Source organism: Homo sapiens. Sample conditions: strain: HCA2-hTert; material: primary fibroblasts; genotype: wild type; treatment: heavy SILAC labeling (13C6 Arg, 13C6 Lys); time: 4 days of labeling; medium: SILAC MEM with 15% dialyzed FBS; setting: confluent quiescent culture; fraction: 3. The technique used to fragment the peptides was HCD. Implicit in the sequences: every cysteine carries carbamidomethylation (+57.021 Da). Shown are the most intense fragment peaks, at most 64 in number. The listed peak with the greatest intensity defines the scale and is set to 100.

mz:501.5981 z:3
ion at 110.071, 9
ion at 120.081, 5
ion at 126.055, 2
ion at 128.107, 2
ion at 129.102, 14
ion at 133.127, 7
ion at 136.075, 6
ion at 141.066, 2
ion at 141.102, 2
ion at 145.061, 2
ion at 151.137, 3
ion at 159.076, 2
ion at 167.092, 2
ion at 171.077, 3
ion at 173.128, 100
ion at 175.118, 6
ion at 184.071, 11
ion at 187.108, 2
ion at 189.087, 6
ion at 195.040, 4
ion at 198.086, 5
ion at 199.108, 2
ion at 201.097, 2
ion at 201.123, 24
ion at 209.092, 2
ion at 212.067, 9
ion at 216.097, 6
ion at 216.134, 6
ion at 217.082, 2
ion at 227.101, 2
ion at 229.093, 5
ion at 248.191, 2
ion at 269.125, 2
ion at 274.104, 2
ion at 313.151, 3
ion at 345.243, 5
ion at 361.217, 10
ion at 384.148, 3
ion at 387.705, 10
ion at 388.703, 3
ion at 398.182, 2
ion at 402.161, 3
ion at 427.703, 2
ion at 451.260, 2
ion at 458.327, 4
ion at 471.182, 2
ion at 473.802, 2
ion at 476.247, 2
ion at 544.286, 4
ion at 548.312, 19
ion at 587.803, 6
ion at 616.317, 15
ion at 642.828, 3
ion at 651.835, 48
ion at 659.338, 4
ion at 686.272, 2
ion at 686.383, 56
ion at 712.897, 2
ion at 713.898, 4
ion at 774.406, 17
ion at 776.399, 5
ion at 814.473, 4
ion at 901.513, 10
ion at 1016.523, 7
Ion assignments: 173.128: a_2; 686.383: y_6; 651.835: y_13++; 201.123: b_2; 616.317: y_12++; 361.217: y_3; 901.513: y_8; 1016.523: y_9; 175.118: y_1; 216.134: internal-SK; 587.803: y_11++; 216.097: internal-AGS; 198.086: internal-AGS-H2O; 814.473: y_7; 544.286: y_10++; 642.828: y_13-H2O++; 451.260: y_8++; 274.104: internal-SAD; 145.061: internal-GS; 476.247: y_4; 159.076: internal-SA; 187.108: internal-VS; 141.066: internal-SA-H2O
Interpretation: SIAGSADSKPIDVSR
Confidence: very high, 99%
Close rivals: none
Modified residues: none
Elemental formula: C62H107N19O24
Precursor error: -0.8 ppm
Backbone bonds with an ion: 11 of 14
Source protein: Aminoacyl tRNA synthase complex-interacting multifunctional protein 1 (AIMP1, Q12904)
Location: 140-154
Stretches of unproven order: S1-I2, P10-I11, V13-S14